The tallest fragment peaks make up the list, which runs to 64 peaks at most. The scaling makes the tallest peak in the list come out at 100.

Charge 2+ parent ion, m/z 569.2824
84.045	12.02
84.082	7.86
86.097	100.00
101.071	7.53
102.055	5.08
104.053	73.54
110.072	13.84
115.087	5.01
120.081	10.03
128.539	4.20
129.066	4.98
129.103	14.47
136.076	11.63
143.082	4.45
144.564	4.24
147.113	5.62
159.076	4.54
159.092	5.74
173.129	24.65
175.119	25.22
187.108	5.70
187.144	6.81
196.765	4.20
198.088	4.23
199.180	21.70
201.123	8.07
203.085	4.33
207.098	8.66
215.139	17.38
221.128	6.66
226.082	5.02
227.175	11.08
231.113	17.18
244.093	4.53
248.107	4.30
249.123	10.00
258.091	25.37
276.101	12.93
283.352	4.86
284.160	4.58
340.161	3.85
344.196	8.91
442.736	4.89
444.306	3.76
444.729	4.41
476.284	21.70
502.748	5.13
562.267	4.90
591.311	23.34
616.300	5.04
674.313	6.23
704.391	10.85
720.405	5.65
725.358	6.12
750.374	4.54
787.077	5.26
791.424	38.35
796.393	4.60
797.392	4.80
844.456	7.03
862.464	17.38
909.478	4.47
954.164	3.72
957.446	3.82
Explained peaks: 86.10 [Imm-L/I], 104.05 [Imm-M], 159.08 [AS internal], 173.13 [SL-28 internal], 175.12 [y1], 187.14 [TL-28 internal], 201.12 [SL internal], 203.09 [MA internal], 215.14 [TL internal], 248.11 [a3], 258.09 [b3-18], 276.10 [b3], 476.28 [y4], 591.31 [y5], 704.39 [y6], 791.42 [y7], 844.46 [y8-18], 862.46 [y8]
Top hit: GSMASLDSTLR - 99%
Modified residues: none; Mass error: +0.6 ppm; Measured neutral mass: 1136.550 Da

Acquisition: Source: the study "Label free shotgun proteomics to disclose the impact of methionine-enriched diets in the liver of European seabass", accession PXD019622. Sample origin: Dicentrarchus labrax. Proteolysis: trypsin. The mass spectrometer used for acquisition was Q Exactive.